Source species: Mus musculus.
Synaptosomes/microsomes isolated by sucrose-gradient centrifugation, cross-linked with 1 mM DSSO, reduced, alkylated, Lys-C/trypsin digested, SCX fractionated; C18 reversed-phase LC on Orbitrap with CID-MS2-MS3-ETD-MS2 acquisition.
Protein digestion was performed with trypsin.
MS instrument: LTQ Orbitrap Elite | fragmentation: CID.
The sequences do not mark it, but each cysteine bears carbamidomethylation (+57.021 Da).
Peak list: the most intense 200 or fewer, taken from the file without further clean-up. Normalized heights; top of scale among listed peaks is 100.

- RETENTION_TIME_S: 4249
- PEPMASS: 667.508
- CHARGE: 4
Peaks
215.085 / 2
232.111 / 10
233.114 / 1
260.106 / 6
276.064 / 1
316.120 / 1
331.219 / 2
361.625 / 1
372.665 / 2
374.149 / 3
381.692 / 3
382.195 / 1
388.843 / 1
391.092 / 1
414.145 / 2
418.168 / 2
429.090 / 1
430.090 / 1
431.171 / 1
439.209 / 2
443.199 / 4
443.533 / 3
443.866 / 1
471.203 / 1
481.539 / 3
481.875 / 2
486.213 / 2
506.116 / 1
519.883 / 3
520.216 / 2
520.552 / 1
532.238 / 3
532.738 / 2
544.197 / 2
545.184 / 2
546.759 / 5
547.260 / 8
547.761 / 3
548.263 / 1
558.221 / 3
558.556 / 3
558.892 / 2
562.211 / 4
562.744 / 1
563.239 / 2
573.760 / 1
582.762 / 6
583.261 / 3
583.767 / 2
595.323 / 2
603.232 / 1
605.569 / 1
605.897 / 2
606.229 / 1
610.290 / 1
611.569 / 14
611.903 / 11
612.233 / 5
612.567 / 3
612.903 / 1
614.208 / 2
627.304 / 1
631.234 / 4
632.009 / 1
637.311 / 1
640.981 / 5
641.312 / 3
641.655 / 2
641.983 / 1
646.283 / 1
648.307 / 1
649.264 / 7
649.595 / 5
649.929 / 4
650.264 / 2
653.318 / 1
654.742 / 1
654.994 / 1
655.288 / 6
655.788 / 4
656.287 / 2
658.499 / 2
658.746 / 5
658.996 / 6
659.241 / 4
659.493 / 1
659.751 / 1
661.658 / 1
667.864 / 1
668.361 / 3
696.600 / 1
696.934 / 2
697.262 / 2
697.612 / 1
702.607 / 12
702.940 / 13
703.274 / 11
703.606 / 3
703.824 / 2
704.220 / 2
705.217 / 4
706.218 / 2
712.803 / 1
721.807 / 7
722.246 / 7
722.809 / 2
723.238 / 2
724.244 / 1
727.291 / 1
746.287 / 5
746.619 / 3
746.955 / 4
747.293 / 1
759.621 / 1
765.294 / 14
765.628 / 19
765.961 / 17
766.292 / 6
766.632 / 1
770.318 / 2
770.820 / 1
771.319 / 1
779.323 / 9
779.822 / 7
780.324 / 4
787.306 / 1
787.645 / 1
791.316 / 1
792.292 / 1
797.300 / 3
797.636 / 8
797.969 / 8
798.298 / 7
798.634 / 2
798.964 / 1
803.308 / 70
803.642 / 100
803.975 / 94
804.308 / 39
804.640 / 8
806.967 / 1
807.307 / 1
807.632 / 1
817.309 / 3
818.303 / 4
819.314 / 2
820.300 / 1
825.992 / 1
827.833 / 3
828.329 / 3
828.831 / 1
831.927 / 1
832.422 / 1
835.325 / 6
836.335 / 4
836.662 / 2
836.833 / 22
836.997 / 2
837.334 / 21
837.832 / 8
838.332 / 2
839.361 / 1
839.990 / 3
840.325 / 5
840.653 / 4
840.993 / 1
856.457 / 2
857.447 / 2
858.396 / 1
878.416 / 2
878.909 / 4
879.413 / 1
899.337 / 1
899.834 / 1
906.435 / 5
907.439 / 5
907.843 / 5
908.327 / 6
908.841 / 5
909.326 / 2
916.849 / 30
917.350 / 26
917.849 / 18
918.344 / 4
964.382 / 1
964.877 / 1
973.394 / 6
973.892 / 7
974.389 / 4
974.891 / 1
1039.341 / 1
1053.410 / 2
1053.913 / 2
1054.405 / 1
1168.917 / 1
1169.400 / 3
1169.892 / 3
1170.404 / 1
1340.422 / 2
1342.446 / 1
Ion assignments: 331.22: y2+, 381.69: y5++, 439.21: y6++, 532.24: y8++, 582.76: y9++, 388.84: y9+++, 443.20: y10+++, 721.81: y11++, 481.54: y11+++, 779.32: y12++, 519.88: y12+++, 836.83: y13++, 558.22: y13+++, 916.85: y14++, 611.57: y14+++, 973.39: y15++, 649.26: y15+++, 1053.41: y16++, 702.61: y16+++, 746.29: y17+++, 765.29: y18+++, 803.31: y19+++, 260.11: b2+, 374.15: b3+, 431.17: b4+, 562.21: b5+, 722.25: b6+, 835.33: b7+, 573.76: y9-H2O++, 655.29: y10-H2O++, 712.80: y11-H2O++, 770.32: y12-H2O++, 827.83: y13-H2O++, 907.84: y14-H2O++, 964.38: y15-H2O++, 414.15: b4-NH3+, 544.20: b5-H2O+, 545.18: b5-NH3+, 705.22: b6-NH3+, 817.31: b7-H2O+, 818.30: b7-NH3+, 232.11: a2+, 276.06: CD internal, 391.09: CDD internal, 506.12: CDDD internal, 233.11: a2+ isotope, 382.20: y5++ isotope, 443.53: y10+++ isotope, 443.87: y10+++ 2nd isotope, 481.88: y11+++ isotope, 520.22: y12+++ isotope, 520.55: y12+++ 2nd isotope, 532.74: y8++ isotope, 558.56: y13+++ isotope, 558.89: y13+++ 2nd isotope, 583.26: y9++ isotope, 583.77: y9++ 2nd isotope, 611.90: y14+++ isotope, 612.23: y14+++ 2nd isotope, 612.57: y14+++ 3rd isotope, 649.60: y15+++ isotope, 649.93: y15+++ 2nd isotope, 650.26: y15+++ 3rd isotope, 655.79: y10-H2O++ isotope, 656.29: y10-H2O++ 2nd isotope, 702.94: y16+++ isotope, 703.27: y16+++ 2nd isotope, 703.61: y16+++ 3rd isotope, 706.22: b6-NH3+ isotope, 746.62: y17+++ isotope, 746.96: y17+++ 2nd isotope, 747.29: y17+++ 3rd isotope, 765.63: y18+++ isotope, 765.96: y18+++ 2nd isotope, 766.29: y18+++ 3rd isotope, 770.82: y12-H2O++ isotope, 771.32: y12-H2O++ 2nd isotope, 779.82: y12++ isotope, 780.32: y12++ 2nd isotope, 803.64: y19+++ isotope, 803.98: y19+++ 2nd isotope, 804.31: y19+++ 3rd isotope, 819.31: b7-NH3+ isotope, 828.33: y13-H2O++ isotope, 828.83: y13-H2O++ 2nd isotope, 836.34: b7+ isotope, 837.33: y13++ isotope, 837.83: y13++ 2nd isotope, 838.33: y13++ 3rd isotope, 917.35: y14++ isotope, 917.85: y14++ 2nd isotope, 918.34: y14++ 3rd isotope, 964.88: y15-H2O++ isotope, 973.89: y15++ isotope, 974.39: y15++ 2nd isotope, 974.89: y15++ 3rd isotope, 1053.91: y16++ isotope
Possible sequences:
- CVNGMCICDDDYTGEDCRDRR: very high, 99%
Bonds covered: 15 of 20; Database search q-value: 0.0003; Protein: Tenascin (Tnc, Q80YX1); Protein's organism: Mus musculus; Order not fixed by the main ion series: C1-V2, G14-E15, C17-D19